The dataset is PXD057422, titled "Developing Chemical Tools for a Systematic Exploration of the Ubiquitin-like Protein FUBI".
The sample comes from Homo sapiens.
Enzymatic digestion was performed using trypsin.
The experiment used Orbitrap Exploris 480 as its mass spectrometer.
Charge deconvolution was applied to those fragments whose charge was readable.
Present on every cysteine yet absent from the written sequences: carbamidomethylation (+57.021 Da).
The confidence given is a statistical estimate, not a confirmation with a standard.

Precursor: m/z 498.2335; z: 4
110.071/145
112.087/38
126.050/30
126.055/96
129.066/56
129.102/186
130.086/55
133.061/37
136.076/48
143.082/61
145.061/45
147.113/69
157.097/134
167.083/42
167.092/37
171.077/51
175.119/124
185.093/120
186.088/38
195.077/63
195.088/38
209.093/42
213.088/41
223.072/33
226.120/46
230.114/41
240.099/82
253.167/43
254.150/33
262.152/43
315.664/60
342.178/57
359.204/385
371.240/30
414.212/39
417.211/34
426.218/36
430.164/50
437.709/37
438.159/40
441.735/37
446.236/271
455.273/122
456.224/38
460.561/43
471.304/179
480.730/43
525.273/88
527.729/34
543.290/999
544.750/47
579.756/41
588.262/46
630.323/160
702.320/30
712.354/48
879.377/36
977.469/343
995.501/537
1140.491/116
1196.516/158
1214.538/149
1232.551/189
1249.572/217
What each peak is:
  110.071 imm(H)
  112.087 imm(R-NH3)
  143.082 a1
  145.061 int. GS
  157.097 int. SP-CO
  167.083 int. SP-H2O
  167.092 int. GH-CO
  171.077 b1
  175.119 y1
  185.093 int. SP
  186.088 int. GQ
  195.088 int. GH
  230.114 a2
  240.099 b2-H2O
  262.152 y2
  315.664 y6^2
  342.178 y3-NH3
  359.204 y3
  446.236 y4
  543.290 y5
  544.750 b11^2
  579.756 b12-NH3^2
  588.262 b12^2
  630.323 y6
  1214.538 b13-H2O
  1232.551 b13
Best hit: (+42.01)-QSLGHGQHGSGSGQSPSPSR
ID confidence: 90%
Modifications: acetylation on the N-terminus
Formula: C79H124N30O31
Intensity explained: 52%
Bond coverage: 10 of 19
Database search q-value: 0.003
Protein: Hornerin (HRNR, Q86YZ3)
Protein's organism: Homo sapiens
Residues the ladder does not order: S2-G11